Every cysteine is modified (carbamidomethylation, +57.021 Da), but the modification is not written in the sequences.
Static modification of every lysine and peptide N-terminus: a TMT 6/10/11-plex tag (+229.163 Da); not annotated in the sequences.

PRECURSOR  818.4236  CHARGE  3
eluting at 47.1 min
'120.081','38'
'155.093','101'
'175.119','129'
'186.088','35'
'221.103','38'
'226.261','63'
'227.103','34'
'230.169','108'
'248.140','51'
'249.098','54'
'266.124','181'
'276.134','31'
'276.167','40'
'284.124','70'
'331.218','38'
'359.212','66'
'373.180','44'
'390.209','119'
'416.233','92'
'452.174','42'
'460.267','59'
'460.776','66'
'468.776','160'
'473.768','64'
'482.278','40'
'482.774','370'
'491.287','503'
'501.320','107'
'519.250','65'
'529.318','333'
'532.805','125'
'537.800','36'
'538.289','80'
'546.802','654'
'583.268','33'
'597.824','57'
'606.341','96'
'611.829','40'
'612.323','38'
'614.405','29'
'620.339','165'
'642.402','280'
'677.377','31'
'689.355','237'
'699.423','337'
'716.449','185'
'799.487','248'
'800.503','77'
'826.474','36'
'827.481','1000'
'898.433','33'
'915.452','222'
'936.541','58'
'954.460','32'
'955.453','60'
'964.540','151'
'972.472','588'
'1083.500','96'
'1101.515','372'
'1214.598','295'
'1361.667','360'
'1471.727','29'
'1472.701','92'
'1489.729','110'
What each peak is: 175.119: y1, 276.167: y2, 390.209: y3, 519.250: y4, 689.355: y6, 915.452: y8, 972.472: y9, 1101.515: y10, 1214.598: y11, 1361.667: y12, 1489.729: y13, 359.212: b1, 416.233: b2, 529.318: b3, 642.402: b4, 699.423: b5, 827.481: b6, 964.540: b7, 482.774: b7 2+, 546.802: b8 2+, 620.339: b9 2+, 373.180: y3-NH3, 898.433: y8-NH3, 954.460: y9-H2O, 955.453: y9-NH3, 1083.500: y10-H2O, 1471.727: y13-H2O, 1472.701: y13-NH3, 473.768: b7-H2O 2+, 537.800: b8-H2O 2+, 538.289: b8-NH3 2+, 611.829: b9-NH3 2+, 331.218: a1, 501.320: a3, 614.405: a4, 799.487: a6, 936.541: a7, 186.088: internal-GQ, 227.103: internal-PE, 248.140: internal-QF-CO, 266.124: internal-QH, 276.134: internal-QF, 284.124: internal-EGP, 120.081: imm(F), 230.169: tag ion
Proposed sequence: EGILGQHQFLEGPEGIENTR - near certain
PTMs: only the fixed ones
Theoretical neutral mass: 2452.2549 Da
Precursor error: -2.4 ppm
Matched intensity: 81%
Cleavages seen: 17 of 19
Organism: Homo sapiens
Neutral mass: 2452.249 Da

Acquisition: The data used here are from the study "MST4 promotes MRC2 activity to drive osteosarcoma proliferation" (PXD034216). The sample is from Homo sapiens. Experimental condition: strain: SaOS-2; material: osteosarcoma cells; tmt mix: MST4 overexpression and empty vector control, three replicates each. Digested with trypsin. Instrument used: Orbitrap Fusion. Fragmentation used: HCD.